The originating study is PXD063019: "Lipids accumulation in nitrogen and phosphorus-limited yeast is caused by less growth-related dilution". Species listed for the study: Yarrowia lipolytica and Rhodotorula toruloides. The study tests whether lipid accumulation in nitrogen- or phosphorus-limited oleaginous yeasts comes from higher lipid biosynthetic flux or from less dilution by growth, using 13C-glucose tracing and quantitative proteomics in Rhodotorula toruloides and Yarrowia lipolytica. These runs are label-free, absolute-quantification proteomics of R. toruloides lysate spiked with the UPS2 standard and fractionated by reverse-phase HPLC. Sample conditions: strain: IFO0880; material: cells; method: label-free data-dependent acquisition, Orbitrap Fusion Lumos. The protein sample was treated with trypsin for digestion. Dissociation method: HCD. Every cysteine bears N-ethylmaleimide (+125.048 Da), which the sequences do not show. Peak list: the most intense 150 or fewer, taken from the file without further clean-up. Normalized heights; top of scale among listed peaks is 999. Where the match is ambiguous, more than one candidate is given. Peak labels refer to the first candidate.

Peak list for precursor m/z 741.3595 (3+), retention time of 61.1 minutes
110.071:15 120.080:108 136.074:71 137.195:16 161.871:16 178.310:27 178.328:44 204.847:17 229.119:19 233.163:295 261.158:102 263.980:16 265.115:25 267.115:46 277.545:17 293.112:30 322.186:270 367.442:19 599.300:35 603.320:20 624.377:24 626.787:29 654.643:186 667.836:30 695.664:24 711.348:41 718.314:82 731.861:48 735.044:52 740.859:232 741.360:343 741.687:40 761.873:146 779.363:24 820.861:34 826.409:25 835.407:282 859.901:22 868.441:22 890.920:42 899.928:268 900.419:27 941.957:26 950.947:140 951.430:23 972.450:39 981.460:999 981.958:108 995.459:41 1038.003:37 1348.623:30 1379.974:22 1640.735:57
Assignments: 981.460 y16++ | 741.360 parent+++ | 233.163 a2+ | 835.407 y14++ | 322.186 y2+ | 899.928 y15++ | 654.643 y16+++ | 761.873 y13++ | 950.947 b16++ | 120.080 immonium F | 981.958 y16++ iso1 | 261.158 b2+ | 136.074 immonium Y | 890.920 y15-H2O++ | 711.348 y12++ | 972.450 y16-H2O++ | 1038.003 y17++ | 599.300 y10++ | 293.112 int. YE | 667.836 y11++ | 826.409 y14-H2O++ | 779.363 y7+ | 110.071 immonium H
What it could be:
1. FIYEFTSHVYRPGTSDFR (confidence 99%)
Error: -1.2 ppm | Bond coverage: 10 of 17 | Measured neutral mass: 2221.057 Da